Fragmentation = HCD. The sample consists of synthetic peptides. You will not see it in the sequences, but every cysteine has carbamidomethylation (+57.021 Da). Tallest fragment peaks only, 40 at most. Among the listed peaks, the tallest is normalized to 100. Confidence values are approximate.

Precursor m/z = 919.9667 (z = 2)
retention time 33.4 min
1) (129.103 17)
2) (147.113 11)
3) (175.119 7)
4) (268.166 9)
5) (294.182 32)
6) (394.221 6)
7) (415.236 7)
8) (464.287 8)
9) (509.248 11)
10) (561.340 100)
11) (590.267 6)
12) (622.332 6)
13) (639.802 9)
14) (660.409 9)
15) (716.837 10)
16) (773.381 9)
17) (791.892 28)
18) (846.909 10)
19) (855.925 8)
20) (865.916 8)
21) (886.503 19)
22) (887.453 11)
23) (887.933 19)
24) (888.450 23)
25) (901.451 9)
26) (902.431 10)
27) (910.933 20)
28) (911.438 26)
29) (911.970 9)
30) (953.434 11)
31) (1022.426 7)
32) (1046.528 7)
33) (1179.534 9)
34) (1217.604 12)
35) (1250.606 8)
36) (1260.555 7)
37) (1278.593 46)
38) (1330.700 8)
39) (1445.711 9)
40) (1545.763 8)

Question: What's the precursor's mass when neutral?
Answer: That works out to 1837.919 Da: (m/z − 1.00728) × 2.

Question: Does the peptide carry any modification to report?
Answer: No, none to report.

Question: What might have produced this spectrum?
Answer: KQHDLGNCPEVPGIFK
Reliability: 0.99

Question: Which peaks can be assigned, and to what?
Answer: {"y1": 147.11, "y2": 294.18, "y4": 464.29, "y5": 561.34, "y6": 660.41, "y8": 886.50, "y9": 1046.53, "y11": 1217.60, "y12": 1330.70, "y13": 1445.71, "y14²⁺": 791.89, "y15²⁺": 855.93, "b3": 394.22, "b4": 509.25, "b5": 622.33, "b8": 953.43, "b10": 1179.53, "b10²⁺": 590.27, "b11": 1278.59, "b11²⁺": 639.80, "b13²⁺": 716.84, "b14": 1545.76, "b14²⁺": 773.38, "b15²⁺": 846.91, "y1-H2O": 129.10, "a11": 1250.61, "internal PGI": 268.17, "internal PGIF": 415.24}